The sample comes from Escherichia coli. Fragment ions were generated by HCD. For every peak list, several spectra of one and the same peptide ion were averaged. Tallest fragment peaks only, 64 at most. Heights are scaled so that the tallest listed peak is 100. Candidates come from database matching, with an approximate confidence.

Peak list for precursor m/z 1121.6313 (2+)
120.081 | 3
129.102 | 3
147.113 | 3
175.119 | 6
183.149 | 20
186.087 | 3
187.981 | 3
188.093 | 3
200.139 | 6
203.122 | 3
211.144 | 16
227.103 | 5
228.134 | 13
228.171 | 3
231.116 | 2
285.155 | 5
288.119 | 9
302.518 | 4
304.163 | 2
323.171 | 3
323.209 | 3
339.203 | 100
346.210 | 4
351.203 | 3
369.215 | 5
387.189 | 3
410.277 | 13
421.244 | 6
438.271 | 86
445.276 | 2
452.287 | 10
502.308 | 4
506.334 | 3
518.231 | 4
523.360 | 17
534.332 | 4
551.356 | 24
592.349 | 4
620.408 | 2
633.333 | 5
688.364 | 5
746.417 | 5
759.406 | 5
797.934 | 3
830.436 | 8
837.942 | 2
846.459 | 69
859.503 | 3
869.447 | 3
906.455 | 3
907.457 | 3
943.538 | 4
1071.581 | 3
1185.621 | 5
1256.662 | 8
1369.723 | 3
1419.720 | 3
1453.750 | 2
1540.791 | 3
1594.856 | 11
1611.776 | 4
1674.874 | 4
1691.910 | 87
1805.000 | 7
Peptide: PIQVLPPQLANQIAAGEVVER 99%
PTMs: none
Matched intensity: 80%
Bond coverage: 13 of 20
Stretches of unproven order: P1-I2, P7-L9, Q12-I13, G16-V19
Ion assignments: 339.20: b3, 1691.91: y16, 438.27: b4, 846.46: y16(2+), 551.36: b5, 183.15: a2, 523.36: a5, 211.14: b2, 410.28: a4, 228.13: internal QV, 1594.86: y15, 1256.66: y12, 830.44: y8, 1805.00: y17, 175.12: y1, 200.14: internal QV-CO, 421.24: b4-NH3, 759.41: y7, 1185.62: y11, 688.36: y6, 1674.87: y16-NH3, 534.33: b5-NH3, 797.93: y15(2+), 323.17: internal PPQ, 1071.58: y10, 186.09: internal AN, 837.94: y16-NH3(2+), 304.16: y2